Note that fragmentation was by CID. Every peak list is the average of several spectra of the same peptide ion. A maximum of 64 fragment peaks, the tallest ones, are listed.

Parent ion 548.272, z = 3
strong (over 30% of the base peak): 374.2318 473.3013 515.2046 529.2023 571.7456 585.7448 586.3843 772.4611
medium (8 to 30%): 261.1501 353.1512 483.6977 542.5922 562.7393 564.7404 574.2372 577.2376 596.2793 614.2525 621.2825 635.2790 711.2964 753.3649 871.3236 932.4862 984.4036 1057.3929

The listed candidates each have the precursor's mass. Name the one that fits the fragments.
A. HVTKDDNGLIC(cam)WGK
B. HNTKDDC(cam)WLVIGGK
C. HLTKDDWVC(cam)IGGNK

HNTKDDC(cam)WLVIGGK, option B.

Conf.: almost certain, 99%
Fragment assignments: y(3) = 261.1501, y(4) = 374.2318, y(5) = 473.3013, y(6) = 586.3843, y(7) = 772.4611, y(8) = 932.4862, y(13)++ = 753.3649, b(3) = 353.1512, b(6) = 711.2964, b(7) = 871.3236, b(8) = 1057.3929, b(8)++ = 529.2023, b(9)++ = 585.7448, b(10)++ = 635.2790, b(9)-NH3++ = 577.2376, precursor-NH3+++ = 542.5922